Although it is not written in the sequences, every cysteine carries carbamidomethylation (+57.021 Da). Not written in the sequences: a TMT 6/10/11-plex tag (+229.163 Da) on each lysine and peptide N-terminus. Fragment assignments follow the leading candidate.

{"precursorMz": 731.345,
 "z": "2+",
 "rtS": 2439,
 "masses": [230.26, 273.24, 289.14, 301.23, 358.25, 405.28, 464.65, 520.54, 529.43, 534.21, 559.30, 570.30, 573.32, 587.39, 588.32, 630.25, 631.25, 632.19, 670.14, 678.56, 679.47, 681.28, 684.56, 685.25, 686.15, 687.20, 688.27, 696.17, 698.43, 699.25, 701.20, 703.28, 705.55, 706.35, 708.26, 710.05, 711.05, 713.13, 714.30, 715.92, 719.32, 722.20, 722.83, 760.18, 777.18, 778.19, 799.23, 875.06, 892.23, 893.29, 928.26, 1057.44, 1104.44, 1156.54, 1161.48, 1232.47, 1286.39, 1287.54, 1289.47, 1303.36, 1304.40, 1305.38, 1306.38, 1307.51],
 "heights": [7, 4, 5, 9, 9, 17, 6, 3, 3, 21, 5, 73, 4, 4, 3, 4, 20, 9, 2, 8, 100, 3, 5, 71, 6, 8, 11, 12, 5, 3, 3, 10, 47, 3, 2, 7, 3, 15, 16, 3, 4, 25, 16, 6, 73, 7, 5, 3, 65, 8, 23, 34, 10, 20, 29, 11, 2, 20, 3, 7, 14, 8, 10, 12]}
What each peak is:
y3: 405.28
y4: 534.21
y6: 777.18
y7: 892.23
y9: 1104.44
y10: 1161.48
b1: 301.23
b2: 358.25
b4: 570.30
b5: 685.25
b6: 799.23
b7: 928.26
b8: 1057.44
b9: 1156.54
b10: 1287.54
y2-NH3: 289.14
a1: 273.24
precursor-H2O++: 722.20
b5 isotope: 686.15
y6 isotope: 778.19
y7 isotope: 893.29
Rank 1: AGPDDNEEVMR
Reliability: 99%
Chemical formula: C56[13C]4H97N16[15N]O23S
Explained intensity: 55%
Species: Mus musculus

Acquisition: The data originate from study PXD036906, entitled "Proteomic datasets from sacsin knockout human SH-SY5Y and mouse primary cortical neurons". Taxonomy: Mus musculus. Lysates acetone precipitated, reduced, alkylated, trypsin digested, TMT labelled and mixed, high pH reversed-phase fractionated into 24 concatenated fractions; nanoLC C18 on Orbitrap Fusion Lumos in SPS-MS3 mode. For digestion, trypsin was used. The method of fragmentation was CID. Fragment masses are of low resolution, good to about 0.5 m/z.